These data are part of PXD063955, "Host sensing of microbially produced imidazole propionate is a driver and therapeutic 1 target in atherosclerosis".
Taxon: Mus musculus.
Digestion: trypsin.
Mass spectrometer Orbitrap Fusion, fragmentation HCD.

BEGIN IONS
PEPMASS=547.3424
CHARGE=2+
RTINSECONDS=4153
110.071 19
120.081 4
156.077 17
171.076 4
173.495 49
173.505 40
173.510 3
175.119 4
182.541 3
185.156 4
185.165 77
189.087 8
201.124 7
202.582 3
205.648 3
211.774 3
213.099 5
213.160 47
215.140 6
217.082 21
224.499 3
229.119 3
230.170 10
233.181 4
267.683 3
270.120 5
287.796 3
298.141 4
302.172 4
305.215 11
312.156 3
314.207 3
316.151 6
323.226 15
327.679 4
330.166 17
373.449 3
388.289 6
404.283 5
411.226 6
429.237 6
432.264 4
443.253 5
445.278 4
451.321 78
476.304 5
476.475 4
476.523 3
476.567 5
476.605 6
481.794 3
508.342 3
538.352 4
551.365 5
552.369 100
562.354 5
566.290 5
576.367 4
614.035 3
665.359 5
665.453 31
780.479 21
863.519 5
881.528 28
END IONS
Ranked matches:
* LVTDLTK[TMTpro] (confidence 98%)
PTMs: a TMTpro tag on K7 | Formula: C43[13C]7H89N9[15N]2O15 | Monoisotopic mass: 1092.6715 Da | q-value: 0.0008 | Neutral mass: 1092.670 Da | Residues the ladder does not order: L1-V2
Fragment assignments: y1 (451.321), y2 (552.369), y3 (665.453), y4 (780.479), y5 (881.528), b2 (213.160), b3 (314.207), b4 (429.237), y5-H2O (863.519), y5-H2O++ (432.264), y6-H2O++ (481.794), b4-H2O (411.226), a2 (185.165), internal TD-CO (189.087), internal VT (201.124), internal LT (215.140), internal TD (217.082), internal DL (229.119), internal VTD-H2O (298.141), internal TDL-H2O (312.156), internal VTD (316.151), internal TDL (330.166), tag ion (305.215)